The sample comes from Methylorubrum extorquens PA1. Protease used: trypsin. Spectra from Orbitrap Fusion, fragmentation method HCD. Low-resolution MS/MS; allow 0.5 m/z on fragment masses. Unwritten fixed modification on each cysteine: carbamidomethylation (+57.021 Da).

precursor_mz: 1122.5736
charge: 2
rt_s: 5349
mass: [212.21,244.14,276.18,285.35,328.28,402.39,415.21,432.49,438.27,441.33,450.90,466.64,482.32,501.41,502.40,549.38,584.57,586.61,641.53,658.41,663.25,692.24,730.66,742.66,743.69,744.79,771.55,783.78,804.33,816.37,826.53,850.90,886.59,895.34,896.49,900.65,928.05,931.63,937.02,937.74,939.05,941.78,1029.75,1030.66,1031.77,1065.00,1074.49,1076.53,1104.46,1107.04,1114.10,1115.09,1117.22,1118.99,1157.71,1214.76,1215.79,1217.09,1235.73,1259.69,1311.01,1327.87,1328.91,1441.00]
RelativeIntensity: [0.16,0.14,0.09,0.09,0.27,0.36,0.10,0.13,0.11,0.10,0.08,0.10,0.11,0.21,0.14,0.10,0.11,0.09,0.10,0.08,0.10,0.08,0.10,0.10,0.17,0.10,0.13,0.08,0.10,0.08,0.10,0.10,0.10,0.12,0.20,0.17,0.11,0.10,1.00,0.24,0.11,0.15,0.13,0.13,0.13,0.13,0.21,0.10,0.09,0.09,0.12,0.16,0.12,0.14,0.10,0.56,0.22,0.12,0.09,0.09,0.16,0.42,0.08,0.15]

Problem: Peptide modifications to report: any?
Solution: No reportable modification.

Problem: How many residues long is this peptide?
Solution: It contains 22 residues.

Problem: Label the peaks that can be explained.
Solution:
y4+ 402.39
y5+ +V 501.41
y8+ +GAI 742.66
y10+ +AS 900.65
y12+ +QE 1157.71
y13+ +G 1214.76
y14+ +L 1327.87
y15+ +I 1441.00
b2+ +WG 244.14
b6+ 641.53
b7+ +Y 804.33
b9+ +IL 1030.66
y3-NH3+ 328.28
y11+ or y21++ 1029.75
y14+ iso1 1328.91

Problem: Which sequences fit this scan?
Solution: WGEPNGYILGQEASGAIVGGLR [near certain, 99%]

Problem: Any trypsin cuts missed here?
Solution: There are none.

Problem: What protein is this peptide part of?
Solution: DUF1134 domain-containing protein (KEC54_10165, A0AAX3WK94), residues 79 to 100 (shared; other genes: 2).

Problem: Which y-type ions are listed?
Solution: y4, y5, y8, y10, y12, y13, y14 and y15.